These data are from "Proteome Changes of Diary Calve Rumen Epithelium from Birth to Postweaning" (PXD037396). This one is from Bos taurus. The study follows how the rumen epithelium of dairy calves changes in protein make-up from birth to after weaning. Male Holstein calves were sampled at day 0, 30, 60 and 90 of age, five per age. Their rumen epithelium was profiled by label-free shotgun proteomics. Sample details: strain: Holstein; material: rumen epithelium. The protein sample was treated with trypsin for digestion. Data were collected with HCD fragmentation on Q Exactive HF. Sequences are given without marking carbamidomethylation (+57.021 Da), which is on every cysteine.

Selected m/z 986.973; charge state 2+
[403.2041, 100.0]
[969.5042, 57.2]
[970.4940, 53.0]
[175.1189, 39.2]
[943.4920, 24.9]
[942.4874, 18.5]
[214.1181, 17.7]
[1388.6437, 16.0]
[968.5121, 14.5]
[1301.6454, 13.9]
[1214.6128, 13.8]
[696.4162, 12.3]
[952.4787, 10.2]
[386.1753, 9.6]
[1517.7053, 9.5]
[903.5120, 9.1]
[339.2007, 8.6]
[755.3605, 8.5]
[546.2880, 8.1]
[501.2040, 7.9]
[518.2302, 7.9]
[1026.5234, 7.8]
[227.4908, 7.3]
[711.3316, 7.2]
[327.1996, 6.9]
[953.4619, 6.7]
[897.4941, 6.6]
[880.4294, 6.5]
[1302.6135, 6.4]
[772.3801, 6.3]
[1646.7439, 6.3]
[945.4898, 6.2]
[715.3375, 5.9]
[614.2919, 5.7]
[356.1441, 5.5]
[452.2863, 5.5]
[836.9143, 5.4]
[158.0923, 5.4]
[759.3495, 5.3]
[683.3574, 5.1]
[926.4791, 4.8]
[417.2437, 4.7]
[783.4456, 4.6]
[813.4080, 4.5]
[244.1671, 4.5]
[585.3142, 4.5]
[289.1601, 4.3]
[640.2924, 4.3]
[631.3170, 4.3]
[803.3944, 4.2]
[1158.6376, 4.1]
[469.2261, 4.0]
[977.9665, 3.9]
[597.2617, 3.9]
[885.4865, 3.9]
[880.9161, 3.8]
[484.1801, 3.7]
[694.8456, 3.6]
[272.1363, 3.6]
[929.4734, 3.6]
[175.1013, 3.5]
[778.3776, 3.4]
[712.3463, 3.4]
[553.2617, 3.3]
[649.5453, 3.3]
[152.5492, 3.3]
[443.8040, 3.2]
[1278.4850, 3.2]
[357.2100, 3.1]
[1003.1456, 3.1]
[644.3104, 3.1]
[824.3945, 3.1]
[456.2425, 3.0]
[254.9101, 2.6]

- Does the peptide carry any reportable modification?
  Negative.

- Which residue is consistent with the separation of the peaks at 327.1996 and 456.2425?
  The step is 129.0429; glutamate (E) has residue mass 129.0426 and matches it.

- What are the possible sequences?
  VNLEESSGMENSPAGARPK (prob. 99%)

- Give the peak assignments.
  [(244.1671, "y(2)"), (696.4162, "y(7)"), (783.4456, "y(8)"), (897.4941, "y(9)"), (1026.5234, "y(10)"), (1214.6128, "y(12)"), (1301.6454, "y(13)"), (1388.6437, "y(14)"), (694.8456, "y(14)^2"), (1517.7053, "y(15)"), (1646.7439, "y(16)"), (880.4294, "y(17)^2"), (214.1181, "b(2)"), (327.1996, "b(3)"), (456.2425, "b(4)"), (759.3495, "b(7)"), (977.9665, "precursor-18^2")]